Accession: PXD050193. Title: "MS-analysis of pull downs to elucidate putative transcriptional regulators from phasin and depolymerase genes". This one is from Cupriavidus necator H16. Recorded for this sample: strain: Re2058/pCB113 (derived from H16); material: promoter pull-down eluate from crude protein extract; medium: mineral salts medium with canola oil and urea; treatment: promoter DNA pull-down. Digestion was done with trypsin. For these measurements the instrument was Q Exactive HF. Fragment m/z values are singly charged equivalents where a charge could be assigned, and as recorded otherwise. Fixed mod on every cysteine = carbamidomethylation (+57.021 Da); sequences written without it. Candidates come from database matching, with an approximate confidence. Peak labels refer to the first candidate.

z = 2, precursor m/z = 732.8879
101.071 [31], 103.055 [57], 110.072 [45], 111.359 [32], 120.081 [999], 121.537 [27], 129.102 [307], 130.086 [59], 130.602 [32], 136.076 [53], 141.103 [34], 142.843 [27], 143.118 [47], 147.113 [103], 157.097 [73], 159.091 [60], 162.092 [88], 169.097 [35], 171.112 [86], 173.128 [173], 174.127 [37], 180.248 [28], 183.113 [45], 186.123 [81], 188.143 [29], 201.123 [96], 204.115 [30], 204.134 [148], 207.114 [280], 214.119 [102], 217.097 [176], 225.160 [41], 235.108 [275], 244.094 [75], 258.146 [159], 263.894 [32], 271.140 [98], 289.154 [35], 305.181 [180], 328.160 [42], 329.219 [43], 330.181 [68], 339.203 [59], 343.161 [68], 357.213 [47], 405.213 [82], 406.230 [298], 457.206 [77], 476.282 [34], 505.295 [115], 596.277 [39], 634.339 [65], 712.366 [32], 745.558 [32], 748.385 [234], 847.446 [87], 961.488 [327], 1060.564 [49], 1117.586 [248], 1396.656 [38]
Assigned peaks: y1 (147.113) | y2 (204.134) | y3 (305.181) | y4 (406.230) | y5 (505.295) | y6 (634.339) | y7 (748.385) | y8 (847.446) | y9 (961.488) | y10 (1060.564) | y11 (1117.586) | b2 (235.108) | b4 (405.213) | y1-H2O (129.102) | y1-NH3 (130.086) | y2-H2O (186.123) | b2-H2O (217.097) | b3-H2O (330.181) | a2 (207.114) | internal LG-CO (143.118) | internal GV (157.097) | internal LG (171.112) | internal SL-CO (173.128) | internal SL-H2O (183.113) | internal SL (201.123) | internal VN (214.119) | internal NE (244.094) | internal SLG (258.146) | internal GVN (271.140) | internal NVN (328.160) | internal VNE (343.161) | internal SLGV (357.213) | internal NVNE (457.206) | immonium F (120.081)
Possible peptides:
1. FSLGVNVNEVTTGK	near certain, 99%
Mods: none; Theoretical neutral mass: 1463.7620 Da; Precursor mass error: -0.5 ppm; Bond coverage: 12 of 13; Protein match: Dihydrolipoyl dehydrogenase (odhL, P52992); Location: 240-253; Precursor neutral mass: 1463.761 Da